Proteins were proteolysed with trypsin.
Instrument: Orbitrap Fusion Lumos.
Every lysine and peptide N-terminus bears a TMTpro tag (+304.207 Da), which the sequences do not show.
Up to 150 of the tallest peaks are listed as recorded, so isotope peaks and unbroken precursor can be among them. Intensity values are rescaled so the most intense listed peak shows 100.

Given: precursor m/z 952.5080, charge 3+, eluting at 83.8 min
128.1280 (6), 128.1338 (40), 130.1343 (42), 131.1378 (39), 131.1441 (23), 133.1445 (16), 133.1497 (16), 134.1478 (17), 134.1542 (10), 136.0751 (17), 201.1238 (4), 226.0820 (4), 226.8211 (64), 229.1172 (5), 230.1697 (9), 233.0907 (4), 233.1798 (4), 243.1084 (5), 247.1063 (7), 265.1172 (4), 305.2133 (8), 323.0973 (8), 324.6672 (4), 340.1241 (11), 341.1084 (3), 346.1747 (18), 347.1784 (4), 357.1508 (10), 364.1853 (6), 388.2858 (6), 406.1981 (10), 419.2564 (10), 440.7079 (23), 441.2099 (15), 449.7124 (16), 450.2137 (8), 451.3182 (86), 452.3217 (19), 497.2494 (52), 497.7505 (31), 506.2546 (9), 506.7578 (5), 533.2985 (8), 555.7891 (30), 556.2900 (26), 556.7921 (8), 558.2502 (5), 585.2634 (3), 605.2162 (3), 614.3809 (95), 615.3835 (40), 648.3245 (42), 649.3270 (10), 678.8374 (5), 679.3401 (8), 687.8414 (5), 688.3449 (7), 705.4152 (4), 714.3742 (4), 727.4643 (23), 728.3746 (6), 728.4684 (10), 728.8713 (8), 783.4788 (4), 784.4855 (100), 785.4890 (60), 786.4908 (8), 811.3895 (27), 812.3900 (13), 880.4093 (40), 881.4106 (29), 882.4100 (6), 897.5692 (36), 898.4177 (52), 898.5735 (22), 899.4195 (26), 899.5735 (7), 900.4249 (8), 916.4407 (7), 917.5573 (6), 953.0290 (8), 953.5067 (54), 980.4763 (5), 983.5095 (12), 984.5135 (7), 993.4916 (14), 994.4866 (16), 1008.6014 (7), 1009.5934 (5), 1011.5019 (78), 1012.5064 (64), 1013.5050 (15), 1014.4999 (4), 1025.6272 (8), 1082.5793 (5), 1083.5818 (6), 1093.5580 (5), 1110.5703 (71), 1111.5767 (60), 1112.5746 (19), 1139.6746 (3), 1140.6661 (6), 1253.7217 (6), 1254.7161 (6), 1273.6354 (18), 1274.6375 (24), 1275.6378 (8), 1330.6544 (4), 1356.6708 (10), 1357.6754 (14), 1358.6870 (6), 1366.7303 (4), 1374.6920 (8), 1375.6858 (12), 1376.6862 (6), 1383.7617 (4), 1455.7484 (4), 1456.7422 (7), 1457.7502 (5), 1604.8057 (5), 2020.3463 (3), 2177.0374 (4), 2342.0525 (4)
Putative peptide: NNDYSLVYTVENNQLGLYK
Certainty: very strong
Other contenders: none
PTMs: only the fixed ones
Intensity explained: 75%
Bonds covered: 17 of 18
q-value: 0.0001
Order not shown by the fragments: V10-E11
Annotated peaks:
784.4855  y4
614.3809  y2
451.3182  y1
1011.5019  b6
1110.5703  b7
1012.5064  b6 iso1
785.4890  y4 iso1
1111.5767  b7 iso1
898.4177  b5
130.1343  reporter
648.3245  b3
128.1338  reporter
615.3835  y2 iso1
880.4093  b5-H2O
131.1378  reporter
897.5692  y5
881.4106  b5-H2O iso1
811.3895  b4
899.4195  b5 iso1
1274.6375  b8 iso1
131.1441  reporter
727.4643  y3
898.5735  y5 iso1
1112.5746  b7 iso2
452.3217  y1 iso1
346.1747  YSL-H2O internal
1273.6354  b8
134.1478  reporter
136.0751  imm. Y
133.1497  reporter
994.4866  b6-H2O iso1
133.1445  reporter
1013.5050  b6 iso2
993.4916  b6-H2O
1357.6754  b9-H2O iso1
812.3900  b4 iso1
983.5095  a6
1375.6858  b9 iso1
1356.6708  b9-H2O
649.3270  b3 iso1
728.4684  y3 iso1
134.1542  reporter
357.1508  NNQ internal
419.2564  b1
786.4908  y4 iso2
305.2133  cleaved tag
900.4249  b5 iso2
533.2985  b2
1275.6378  b8 iso2
1374.6920  b9
1025.6272  y6
247.1063  YT-H2O internal
984.5135  a6 iso1
1008.6014  y6-NH3
899.5735  y5 iso2
1456.7422  b10-H2O iso1
882.4100  b5-H2O iso2
1358.6870  b9-H2O iso2
1253.7217  y8
364.1853  YSL internal
1254.7161  y8 iso1
128.1280  reporter
1376.6862  b9 iso2
1083.5818  a7 iso1
243.1084  NQ internal
229.1172  VE internal
1082.5793  a7
1457.7502  b10-H2O iso2
1455.7484  b10-H2O
347.1784  YSL-H2O internal iso1
201.1238  SL internal
265.1172  YT internal
1014.4999  b6 iso3
1139.6746  y7